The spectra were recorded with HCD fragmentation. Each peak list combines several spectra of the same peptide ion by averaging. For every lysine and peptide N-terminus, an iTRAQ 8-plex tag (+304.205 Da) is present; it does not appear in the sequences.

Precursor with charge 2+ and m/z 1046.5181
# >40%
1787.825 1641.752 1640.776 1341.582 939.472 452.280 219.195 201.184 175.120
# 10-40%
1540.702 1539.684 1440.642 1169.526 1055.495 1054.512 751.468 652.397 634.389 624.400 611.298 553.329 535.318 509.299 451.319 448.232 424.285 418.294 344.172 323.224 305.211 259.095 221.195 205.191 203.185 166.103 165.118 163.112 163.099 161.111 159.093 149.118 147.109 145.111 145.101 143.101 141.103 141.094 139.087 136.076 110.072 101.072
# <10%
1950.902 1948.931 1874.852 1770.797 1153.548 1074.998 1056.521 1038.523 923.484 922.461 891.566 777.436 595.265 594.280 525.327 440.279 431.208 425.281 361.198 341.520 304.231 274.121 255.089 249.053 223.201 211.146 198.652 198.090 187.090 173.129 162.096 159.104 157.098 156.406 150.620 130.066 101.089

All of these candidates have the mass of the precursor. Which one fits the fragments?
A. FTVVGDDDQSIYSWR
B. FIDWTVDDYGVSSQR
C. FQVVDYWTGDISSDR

Choice A (FTVVGDDDQSIYSWR). Matching the b and y ions to the spectrum gives 17 for A, 3 for B and 3 for C.

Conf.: confident, 99%
Peak assignments: 175.120 y1, 361.198 y2, 448.232 y3, 611.298 y4, 939.472 y7, 1054.512 y8, 1169.526 y9, 1341.582 y11, 1440.642 y12, 1539.684 y13, 1640.776 y14, 452.280 b1, 553.329 b2, 652.397 b3, 751.468 b4, 1038.523 b7, 1153.548 b8, 344.172 y2-NH3, 431.208 y3-NH3, 594.280 y4-NH3, 922.461 y7-NH3, 535.318 b2-H2O, 634.389 b3-H2O, 424.285 a1, 525.327 a2, 624.400 a3, 157.098 internal VG, 274.121 internal SW, 101.072 imm(Q), 136.076 imm(Y), 159.093 imm(W), 305.211 intact tag, 425.281 a1 isotope, 1540.702 y13 isotope, 1641.752 y14 isotope